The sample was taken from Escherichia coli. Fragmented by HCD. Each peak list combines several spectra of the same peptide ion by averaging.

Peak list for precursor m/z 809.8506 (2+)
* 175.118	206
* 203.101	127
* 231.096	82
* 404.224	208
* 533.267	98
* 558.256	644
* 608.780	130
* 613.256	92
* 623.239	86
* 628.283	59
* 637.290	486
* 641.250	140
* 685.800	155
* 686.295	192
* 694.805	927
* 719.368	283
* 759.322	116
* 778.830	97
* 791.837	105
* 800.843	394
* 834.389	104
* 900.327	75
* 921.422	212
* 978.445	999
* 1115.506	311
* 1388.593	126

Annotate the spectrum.
175.118 (y1), 203.101 (a2), 231.096 (b2), 404.224 (y4), 533.267 (y5), 558.256 (y11^2), 608.780 (y12^2), 613.256 (a6), 623.239 (b6-H2O), 628.283 (y13-H2O^2), 637.290 (y13^2), 641.250 (b6), 685.800 (y14-H2O^2), 686.295 (y14-NH3^2), 694.805 (y14^2), 719.368 (y7), 759.322 (y15^2), 800.843 (parent-H2O^2), 834.389 (y8), 900.327 (b9), 921.422 (y9), 978.445 (y10), 1115.506 (y11), 1388.593 (y14)

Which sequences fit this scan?
TEN(deam)GTHGSDSVESAAR
Est. probability: 99%

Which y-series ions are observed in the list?
y1, y4, y5, y7, y8, y9, y10, y11, y12, y13, y14 and y15.